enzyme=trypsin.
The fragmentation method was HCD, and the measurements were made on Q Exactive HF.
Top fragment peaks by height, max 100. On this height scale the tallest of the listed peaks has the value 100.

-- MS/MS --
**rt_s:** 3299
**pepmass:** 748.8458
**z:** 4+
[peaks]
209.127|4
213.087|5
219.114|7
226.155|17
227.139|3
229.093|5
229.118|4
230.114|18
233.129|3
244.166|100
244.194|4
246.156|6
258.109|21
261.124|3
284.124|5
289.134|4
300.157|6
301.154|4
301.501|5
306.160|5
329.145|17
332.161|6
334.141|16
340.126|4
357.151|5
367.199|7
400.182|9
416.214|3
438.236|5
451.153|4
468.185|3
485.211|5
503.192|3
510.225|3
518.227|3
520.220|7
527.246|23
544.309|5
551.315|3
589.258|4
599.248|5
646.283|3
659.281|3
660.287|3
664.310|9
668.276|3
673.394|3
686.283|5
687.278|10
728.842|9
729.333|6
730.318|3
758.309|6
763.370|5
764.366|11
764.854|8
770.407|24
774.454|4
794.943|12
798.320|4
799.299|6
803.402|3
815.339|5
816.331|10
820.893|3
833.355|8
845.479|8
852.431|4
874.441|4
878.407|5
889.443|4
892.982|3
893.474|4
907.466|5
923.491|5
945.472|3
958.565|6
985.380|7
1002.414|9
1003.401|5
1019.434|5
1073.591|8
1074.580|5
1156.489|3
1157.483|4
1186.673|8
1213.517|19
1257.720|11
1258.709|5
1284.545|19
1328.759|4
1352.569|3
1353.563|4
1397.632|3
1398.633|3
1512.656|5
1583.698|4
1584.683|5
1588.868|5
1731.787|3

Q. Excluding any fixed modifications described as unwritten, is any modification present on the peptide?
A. No, nothing to report.

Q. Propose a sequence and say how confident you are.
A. NNQQNSFWFADIAGYDDVHPEKGDPK
Confidence: 0.99
Close rivals: nothing close

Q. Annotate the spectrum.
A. y(2) 244.166, y(4) 416.214, y(5) 544.309, y(7) 770.407, y(8) 907.466, y(13)^2 728.842, y(14)^2 764.366, y(15)^2 820.893, y(16)^2 878.407, b(2) 229.093, b(3) 357.151, b(4) 485.211, b(5) 599.248, b(6) 686.283, b(7) 833.355, b(8) 1019.434, b(11) 1352.569, y(2)-H2O 226.155, y(2)-NH3 227.139, y(8)-H2O 889.443, b(3)-NH3 340.126, b(4)-NH3 468.185, b(6)-H2O 668.276, b(7)-H2O 815.339, b(7)-NH3 816.331, b(8)-NH3 1002.414, internal ADI 300.157, internal FAD 334.141, internal WFAD 520.220, internal PEKGD 527.246, b(11) isotope 1353.563

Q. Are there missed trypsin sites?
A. Cleavage did not occur after K22; the total is 1.

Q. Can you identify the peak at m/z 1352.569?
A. The peak at m/z 1352.569 is the ion b(11), which here means the first 11 residues (NNQQNSFWFAD), charge 1+.

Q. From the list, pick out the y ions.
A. y2, y4, y5, y7, y8, y13, y14, y15 and y16.

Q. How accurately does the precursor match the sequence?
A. Against the calculated m/z of 748.8429, the error is +3.9 ppm.